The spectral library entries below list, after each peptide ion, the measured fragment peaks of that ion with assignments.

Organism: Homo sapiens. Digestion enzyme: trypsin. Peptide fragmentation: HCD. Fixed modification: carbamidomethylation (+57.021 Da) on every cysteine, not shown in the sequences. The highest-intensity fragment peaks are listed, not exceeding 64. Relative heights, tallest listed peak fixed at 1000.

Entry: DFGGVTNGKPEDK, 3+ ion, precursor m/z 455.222
235.108 / 1000 a2
120.081 / 448 imm(F)
488.236 / 341 y4
129.103 / 315 y1-H2O
209.092 / 170
147.113 / 169 y1
262.141 / 165 y2
683.374 / 161
175.087 / 146
181.097 / 145
423.710 / 139
444.725 / 135 y8 2+
888.443 / 133 y8
175.119 / 132
551.281 / 119 y11 2+
648.303 / 117
136.076 / 107
586.321 / 106
152.057 / 104
342.190 / 103
130.087 / 101 y1-NH3
673.352 / 99 y6
787.398 / 91 y7
217.099 / 88
186.124 / 85 internal GK
110.072 / 84
214.119 / 83 internal GGV
263.103 / 74 b2
180.102 / 70
187.145 / 64
204.135 / 63
404.095 / 60
102.056 / 58 imm(E)
315.167 / 57 internal VTN
136.062 / 55
190.087 / 53
171.150 / 52
130.065 / 51
201.124 / 51 internal VT
112.087 / 50
689.330 / 50
666.325 / 49
245.094 / 48 b2-H2O
183.113 / 46 internal VT-H2O
480.247 / 44
470.224 / 41 y4-H2O
522.767 / 40 y10 2+
233.166 / 40
157.097 / 40 internal GV
342.131 / 40 internal PED
763.381 / 39
283.141 / 39
436.213 / 39 y8-NH3 2+
542.777 / 38
244.166 / 38
173.129 / 37 internal VT-CO
216.099 / 36 internal TN
579.288 / 35
647.300 / 34
494.259 / 34 y9 2+
366.178 / 34
200.140 / 33
199.108 / 33
463.095 / 32
Conf.: firm

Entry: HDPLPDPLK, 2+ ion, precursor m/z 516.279
86.097 / 1000 imm(L/I)
253.094 / 477 b2
84.082 / 428 imm(K-NH3)
110.072 / 405 imm(H)
72.082 / 381
147.113 / 376 y1
129.103 / 339 y1-H2O
357.251 / 239 y3
84.045 / 238
185.165 / 223
102.056 / 206
130.087 / 195 y1-NH3
120.081 / 179
172.072 / 168
183.150 / 150
521.310 / 146
175.119 / 140
101.072 / 131
373.209 / 130
199.181 / 130
136.076 / 121
283.104 / 116
569.331 / 113 y5
779.469 / 111 y7
211.145 / 106
365.219 / 96
294.182 / 93
804.424 / 92
675.312 / 88 b6
181.110 / 87
423.228 / 74 internal DPLP
201.124 / 72
74.061 / 70
191.118 / 69
157.134 / 69
398.131 / 68
255.146 / 68
227.102 / 65
200.140 / 62
260.198 / 59 y2
228.136 / 58
213.160 / 55
227.177 / 51
258.145 / 50
272.173 / 47
112.088 / 47
130.065 / 45
589.283 / 44
240.136 / 43
129.067 / 42
219.113 / 41
463.231 / 41 b4
634.396 / 40
127.051 / 39
185.129 / 39
213.088 / 39
749.417 / 38
87.056 / 37
309.120 / 37
705.354 / 36
381.106 / 36
119.050 / 36
199.107 / 35
255.110 / 34
Conf.: firm

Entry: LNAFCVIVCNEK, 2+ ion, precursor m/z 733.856
120.081 / 1000 imm(F)
228.135 / 712 b2
129.103 / 418 y1-H2O
550.229 / 400 y4
299.172 / 399 b3
1021.486 / 370 y8
233.166 / 348
649.299 / 346 y5
110.072 / 339
762.379 / 330 y6
147.113 / 316 y1
136.076 / 315
214.119 / 309
175.120 / 302
861.454 / 298 y7
184.073 / 219
130.087 / 199 y1-NH3
130.065 / 193
1237.654 / 189
950.455 / 186
261.160 / 181
1168.548 / 173 y9
183.113 / 162
142.061 / 161
229.096 / 155
102.056 / 152 imm(E)
619.333 / 150
101.072 / 148
1239.588 / 137 y10
211.108 / 137 b2-NH3
401.220 / 133
199.108 / 133
133.043 / 125 imm(C(cam))
227.176 / 123
390.202 / 117 y3
1105.522 / 116
129.066 / 114
201.124 / 113
199.181 / 108
1207.547 / 107
143.118 / 105
260.108 / 105 internal CV
940.487 / 103
760.357 / 102
260.198 / 102
213.240 / 100
171.113 / 100
200.140 / 97 a2
173.129 / 97
227.103 / 93
763.392 / 92
939.483 / 91
169.098 / 89
553.272 / 86
181.098 / 85
373.191 / 83 internal CVI
158.093 / 83
1039.546 / 81
243.135 / 80
316.117 / 80
533.207 / 80 y4-NH3
127.087 / 79
308.108 / 78 internal FC
701.365 / 77
Conf.: good